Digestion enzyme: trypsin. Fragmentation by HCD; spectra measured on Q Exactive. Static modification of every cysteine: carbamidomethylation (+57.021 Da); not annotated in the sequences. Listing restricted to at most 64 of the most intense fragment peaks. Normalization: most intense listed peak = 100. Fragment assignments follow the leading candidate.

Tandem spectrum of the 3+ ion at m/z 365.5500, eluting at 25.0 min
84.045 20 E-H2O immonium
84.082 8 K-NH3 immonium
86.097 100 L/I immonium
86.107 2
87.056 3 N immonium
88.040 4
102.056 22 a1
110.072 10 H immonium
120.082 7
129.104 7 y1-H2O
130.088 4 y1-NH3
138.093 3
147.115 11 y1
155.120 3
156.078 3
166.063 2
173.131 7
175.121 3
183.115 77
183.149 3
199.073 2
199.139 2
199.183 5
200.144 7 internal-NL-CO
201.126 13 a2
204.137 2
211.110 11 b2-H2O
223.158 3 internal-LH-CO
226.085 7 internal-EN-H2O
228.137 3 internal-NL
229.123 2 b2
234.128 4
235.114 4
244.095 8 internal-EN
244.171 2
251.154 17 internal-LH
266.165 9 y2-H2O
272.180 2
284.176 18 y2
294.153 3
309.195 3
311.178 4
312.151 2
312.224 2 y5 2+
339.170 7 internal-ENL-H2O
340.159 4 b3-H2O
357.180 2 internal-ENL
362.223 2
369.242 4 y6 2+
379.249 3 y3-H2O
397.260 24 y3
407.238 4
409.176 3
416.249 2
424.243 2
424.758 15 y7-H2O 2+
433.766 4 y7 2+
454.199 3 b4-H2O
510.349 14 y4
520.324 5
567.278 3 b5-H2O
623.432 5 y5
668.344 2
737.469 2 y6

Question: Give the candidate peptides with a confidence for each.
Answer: EVENLILHK
P(correct): 99%

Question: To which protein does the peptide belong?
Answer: Urokinase-type plasminogen activator (PLAU, P00749), residues 255 to 263.

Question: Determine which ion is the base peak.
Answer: The peak at m/z 86.097 belongs to L/I immonium, i.e. the immonium ion of leucine or isoleucine.

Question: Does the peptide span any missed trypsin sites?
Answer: Zero.